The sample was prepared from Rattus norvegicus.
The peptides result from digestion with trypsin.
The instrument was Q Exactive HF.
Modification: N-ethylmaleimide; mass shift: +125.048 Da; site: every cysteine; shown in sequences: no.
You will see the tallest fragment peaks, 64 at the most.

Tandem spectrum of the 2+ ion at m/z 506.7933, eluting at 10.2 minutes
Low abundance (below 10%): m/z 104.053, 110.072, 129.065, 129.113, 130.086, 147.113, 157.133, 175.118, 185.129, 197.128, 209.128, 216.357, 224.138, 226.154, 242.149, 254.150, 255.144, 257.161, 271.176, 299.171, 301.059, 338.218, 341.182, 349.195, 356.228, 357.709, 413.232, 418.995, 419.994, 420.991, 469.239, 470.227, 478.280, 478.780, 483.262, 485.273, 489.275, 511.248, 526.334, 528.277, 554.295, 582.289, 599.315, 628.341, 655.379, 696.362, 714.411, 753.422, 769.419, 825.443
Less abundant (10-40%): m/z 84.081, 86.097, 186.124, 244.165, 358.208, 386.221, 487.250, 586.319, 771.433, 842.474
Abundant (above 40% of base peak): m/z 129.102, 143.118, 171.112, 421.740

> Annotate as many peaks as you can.
- 147.11: y1 +K
- 244.17: y2 +P
- 358.21: y3 +N
- 487.25: y4 +E
- 586.32: y5 +V
- 714.41: y6 +K
- 357.71: y6²⁺
- 771.43: y7 +G
- 386.22: y7²⁺
- 842.47: y8 +A
- 421.74: y8²⁺
- 478.28: y9²⁺ +L
- 171.11: b2 +GL
- 242.15: b3 +A
- 299.17: b4 +G
- 526.33: b6 +KV
- 655.38: b7 +E
- 769.42: b8 +N
- 129.10: y1-H2O
- 130.09: y1-NH3
- 226.15: y2-H2O
- 341.18: y3-NH3
- 469.24: y4-H2O
- 470.23: y4-NH3
- 349.20: y6-NH3²⁺
- 753.42: y7-H2O
- 825.44: y8-NH3
- 224.14: b3-H2O
- 143.12: a2
- 271.18: a4
- 129.07: AG internal
- 157.13: LA-CO internal
- 185.13: LA internal
- 186.12: GK internal
- 257.16: AGK internal
- 356.23: AGKV internal
- 84.08: Imm-K-NH3
- 86.10: Imm-L/I
- 478.78: y9²⁺+i

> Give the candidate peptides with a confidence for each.
GLAGKVENPK
Match probability: 99%
Also possible: none found

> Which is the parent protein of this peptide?
ADP-ribose glycohydrolase MACROD1 (Macrod1, Q8K4G6), residues 67 to 76 (not unique: other genes encoding it, 1).

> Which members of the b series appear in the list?
b2, b3, b4, b6, b7 and b8.

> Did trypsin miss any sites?
n = 1; after K5.

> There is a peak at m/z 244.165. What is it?
Peak m/z 244.165 -> y2: the last 2 residues (PK), charge 1+.